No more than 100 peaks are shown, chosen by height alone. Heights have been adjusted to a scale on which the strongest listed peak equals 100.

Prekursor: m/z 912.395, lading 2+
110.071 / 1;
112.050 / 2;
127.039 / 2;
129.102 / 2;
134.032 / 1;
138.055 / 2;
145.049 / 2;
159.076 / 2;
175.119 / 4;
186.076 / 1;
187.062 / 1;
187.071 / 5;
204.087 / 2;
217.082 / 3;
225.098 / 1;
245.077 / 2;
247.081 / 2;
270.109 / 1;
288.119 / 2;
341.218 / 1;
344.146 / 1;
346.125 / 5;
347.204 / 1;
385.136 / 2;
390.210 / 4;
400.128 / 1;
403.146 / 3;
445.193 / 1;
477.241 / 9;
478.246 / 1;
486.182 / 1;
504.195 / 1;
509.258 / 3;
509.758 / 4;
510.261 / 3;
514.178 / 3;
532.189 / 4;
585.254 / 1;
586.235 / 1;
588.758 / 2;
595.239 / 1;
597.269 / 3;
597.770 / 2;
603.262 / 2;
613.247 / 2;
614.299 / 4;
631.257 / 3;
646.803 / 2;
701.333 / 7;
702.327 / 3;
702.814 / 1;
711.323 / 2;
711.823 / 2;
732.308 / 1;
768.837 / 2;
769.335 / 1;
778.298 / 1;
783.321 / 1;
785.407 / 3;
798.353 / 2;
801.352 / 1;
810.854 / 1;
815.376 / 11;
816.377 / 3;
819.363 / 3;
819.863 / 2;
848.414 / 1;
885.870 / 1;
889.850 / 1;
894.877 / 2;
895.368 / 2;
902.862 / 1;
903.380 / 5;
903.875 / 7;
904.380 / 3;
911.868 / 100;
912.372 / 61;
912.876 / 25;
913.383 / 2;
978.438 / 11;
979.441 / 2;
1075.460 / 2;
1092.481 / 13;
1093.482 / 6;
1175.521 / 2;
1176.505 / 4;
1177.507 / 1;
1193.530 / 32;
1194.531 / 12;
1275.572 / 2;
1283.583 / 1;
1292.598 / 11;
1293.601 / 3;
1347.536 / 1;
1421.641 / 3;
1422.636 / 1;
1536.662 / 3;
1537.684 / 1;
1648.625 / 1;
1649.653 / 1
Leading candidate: GETDEVTNYNSHSSQR
Confidence: 0.99
Chemical formula: C72H110N24O32 | Calculated mass: 1822.7718 Da | Cleavages seen: 13 of 15 | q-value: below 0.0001 | Protein: Dixin (Dixdc1, Q80Y83) | Position in protein: 501-516 | Precursor neutral mass: 1822.775 Da
Peak assignments: 110.071 -> immonium H, 159.076 -> a2, 175.119 -> y1, 187.071 -> b2, 217.082 -> internal TD, 225.098 -> internal SH, 245.077 -> internal DE, 270.109 -> b3-18, 288.119 -> b3, 344.146 -> internal DEV, 346.125 -> internal ETD, 385.136 -> b4-18, 390.210 -> y3, 403.146 -> b4, 445.193 -> internal TDEV, 477.241 -> y4, 478.246 -> y4 isotope, 504.195 -> a5, 514.178 -> b5-18, 532.189 -> b5, 588.758 -> y10-17^2, 597.269 -> y10^2, 597.770 -> y10^2 isotope, 603.262 -> a6, 613.247 -> b6-18, 614.299 -> y5, 631.257 -> b6, 646.803 -> y11^2, 701.333 -> y6, 702.814 -> y12-17^2, 711.323 -> y12^2, 711.823 -> y12^2 isotope, 732.308 -> b7, 768.837 -> y13^2, 769.335 -> y13^2 isotope, 798.353 -> y7-17, 810.854 -> y14-17^2, 815.376 -> y7, 816.377 -> y7 isotope, 819.363 -> y14^2, 819.863 -> y14^2 isotope, 903.380 -> prec-18^2, 903.875 -> prec-17^2, 904.380 -> prec-17^2 isotope, 978.438 -> y8, 979.441 -> y8 isotope, 1075.460 -> y9-17, 1092.481 -> y9, 1093.482 -> y9 isotope, 1175.521 -> y10-18, 1176.505 -> y10-17, 1177.507 -> y10-17 isotope, 1193.530 -> y10, 1194.531 -> y10 isotope, 1275.572 -> y11-17, 1292.598 -> y11, 1293.601 -> y11 isotope, 1347.536 -> b12, 1421.641 -> y12, 1422.636 -> y12 isotope, 1536.662 -> y13

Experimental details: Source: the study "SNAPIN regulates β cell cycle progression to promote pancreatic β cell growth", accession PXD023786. Organism(s): Mus musculus. Conditions of this sample: strain: Min6; material: pancreatic beta cell line cells; treatment: anti-Flag pull-down; extract: Flag immunoprecipitation eluate. The digesting enzyme was trypsin. Which instrument and fragmentation? Orbitrap Fusion Lumos and HCD.